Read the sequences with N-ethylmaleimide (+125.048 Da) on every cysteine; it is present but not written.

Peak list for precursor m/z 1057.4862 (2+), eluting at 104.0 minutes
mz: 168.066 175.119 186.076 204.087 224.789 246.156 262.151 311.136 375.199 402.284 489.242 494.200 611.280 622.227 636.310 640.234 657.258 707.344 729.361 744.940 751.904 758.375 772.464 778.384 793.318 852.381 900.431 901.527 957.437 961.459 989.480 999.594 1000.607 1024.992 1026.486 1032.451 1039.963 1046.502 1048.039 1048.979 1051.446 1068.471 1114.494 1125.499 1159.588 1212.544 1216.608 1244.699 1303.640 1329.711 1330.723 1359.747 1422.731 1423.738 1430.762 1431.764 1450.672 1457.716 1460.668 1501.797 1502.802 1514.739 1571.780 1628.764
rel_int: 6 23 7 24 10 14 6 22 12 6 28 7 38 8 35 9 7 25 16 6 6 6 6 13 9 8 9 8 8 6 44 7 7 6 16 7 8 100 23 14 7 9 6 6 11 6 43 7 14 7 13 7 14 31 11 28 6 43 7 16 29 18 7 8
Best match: AENGGGGGGPGSGLGPNAAFNEAR [99%]
Theoretical neutral mass: 2112.9573 Da; Share of listed intensity explained: 52%; Cleavages seen: 15 of 23; Neutral mass: 2112.958 Da
Matched peaks: y10 (1046.502), y9 (989.480), y12 (1216.608), y15 (1457.716), y5 (636.310), y4 (489.242), y6 (707.344), y1 (175.119), y16 (1514.739), y15^2+ (729.361), y2 (246.156), precursor-NH3^2+ (1048.979), y13 (1303.640), y7 (778.384), y3 (375.199), y11 (1159.588), b9-NH3 (640.234), b14 (1068.471), y21^2+ (900.431), b11-H2O (793.318), b9 (657.258), b14-NH3 (1051.446), b15 (1125.499)

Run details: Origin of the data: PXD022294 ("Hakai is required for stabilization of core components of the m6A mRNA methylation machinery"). The specimen is from Drosophila melanogaster. Experimental condition: strain: S2R+; material: cells; genotype: control knockdown (lacZ dsRNA). Protein cleavage by trypsin. Note that the data were acquired on Q Exactive Plus with HCD fragmentation.